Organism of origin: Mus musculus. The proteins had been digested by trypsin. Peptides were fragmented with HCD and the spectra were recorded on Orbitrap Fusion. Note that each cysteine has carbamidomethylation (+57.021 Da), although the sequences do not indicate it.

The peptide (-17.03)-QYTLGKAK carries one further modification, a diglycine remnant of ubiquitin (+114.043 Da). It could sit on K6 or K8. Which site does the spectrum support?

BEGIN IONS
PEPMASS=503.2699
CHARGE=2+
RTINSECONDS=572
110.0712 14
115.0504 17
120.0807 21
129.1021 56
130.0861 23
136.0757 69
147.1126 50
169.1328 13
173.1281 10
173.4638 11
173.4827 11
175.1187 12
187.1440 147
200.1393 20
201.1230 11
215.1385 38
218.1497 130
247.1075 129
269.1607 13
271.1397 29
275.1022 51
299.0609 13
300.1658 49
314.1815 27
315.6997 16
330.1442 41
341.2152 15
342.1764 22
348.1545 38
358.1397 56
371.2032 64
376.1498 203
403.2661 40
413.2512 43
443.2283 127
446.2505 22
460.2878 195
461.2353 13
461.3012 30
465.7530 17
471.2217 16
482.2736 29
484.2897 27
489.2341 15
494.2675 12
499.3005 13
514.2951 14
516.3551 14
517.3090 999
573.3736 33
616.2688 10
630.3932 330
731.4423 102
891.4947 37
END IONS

K6 bears the modification, and the peptide is (-17.03)-QYTLGK(+114.04)AK. Ion(s) y1 at 147.1126 and y2 at 218.1497: match for K6, no match for K8.

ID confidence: 99%
Fragment ions:
147.1126 → y1
218.1497 → y2
460.2878 → y3
517.3090 → y4
630.3932 → y5
315.6997 → y5++
731.4423 → y6
275.1022 → b2
376.1498 → b3
489.2341 → b4
129.1021 → y1-H2O
130.0861 → y1-NH3
200.1393 → y2-H2O
201.1230 → y2-NH3
499.3005 → y4-H2O
358.1397 → b3-H2O
471.2217 → b4-H2O
247.1075 → a2
348.1545 → a3
494.2675 → p-H2O++
187.1440 → internal TL-CO
215.1385 → internal TL
300.1658 → internal GK(+114.04)
314.1815 → internal K(+114.04)A
371.2032 → internal GK(+114.04)A
413.2512 → internal LGK(+114.04)
484.2897 → internal LGK(+114.04)A
514.2951 → internal TLGK(+114.04)
136.0757 → Imm-Y